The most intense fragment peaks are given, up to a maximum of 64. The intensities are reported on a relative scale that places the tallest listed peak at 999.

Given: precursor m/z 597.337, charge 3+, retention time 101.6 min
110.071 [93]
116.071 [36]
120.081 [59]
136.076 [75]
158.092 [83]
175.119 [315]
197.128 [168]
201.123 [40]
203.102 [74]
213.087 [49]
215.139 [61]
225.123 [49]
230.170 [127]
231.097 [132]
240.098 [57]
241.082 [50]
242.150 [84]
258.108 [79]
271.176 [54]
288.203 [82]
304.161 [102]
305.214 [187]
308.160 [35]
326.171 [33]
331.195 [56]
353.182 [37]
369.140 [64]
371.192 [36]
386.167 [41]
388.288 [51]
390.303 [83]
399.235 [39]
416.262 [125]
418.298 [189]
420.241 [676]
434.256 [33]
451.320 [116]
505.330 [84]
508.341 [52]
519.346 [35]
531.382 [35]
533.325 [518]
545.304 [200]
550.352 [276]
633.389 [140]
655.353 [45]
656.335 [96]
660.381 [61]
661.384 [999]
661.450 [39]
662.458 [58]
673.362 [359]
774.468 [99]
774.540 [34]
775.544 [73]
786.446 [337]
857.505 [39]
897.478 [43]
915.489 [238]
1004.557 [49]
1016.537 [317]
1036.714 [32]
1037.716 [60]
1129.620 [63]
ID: (tmtpro)-DLQITEIQEQLR
Confidence: confident
Alternative assignments: none in contention
Share of listed intensity explained: 75%; Species: Homo sapiens
Peak identities: y1-NH3 (158.092); y1 (175.119); int IT-H2O (197.128); int TE-CO (203.102); int TE-H2O (213.087); int IT (215.139); int TE (231.097); int QE-H2O (240.098); int LQ (242.150); int QE (258.108); y2-NH3 (271.176); y2 (288.203); tag ion (305.214); int EIQ-H2O (353.182); int EIQ (371.192); int QEQ (386.167); y3-NH3 (399.235); y3 (416.262); b1 (420.241); a2 (505.330); b2 (533.325); y4 (545.304); a3 (633.389); y5-H2O (655.353); y5-NH3 (656.335); b3 (661.384); y5 (673.362); b4 (774.468); y6 (786.446); b5-H2O (857.505); y7-H2O (897.478); y7 (915.489); b6 (1004.557); y8 (1016.537); y9 (1129.620)

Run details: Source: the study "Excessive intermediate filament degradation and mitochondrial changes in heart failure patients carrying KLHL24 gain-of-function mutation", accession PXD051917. Sample source (organism): Homo sapiens. Proteolysis was carried out with trypsin. Instrument: Orbitrap Exploris 480 (fragmentation by HCD).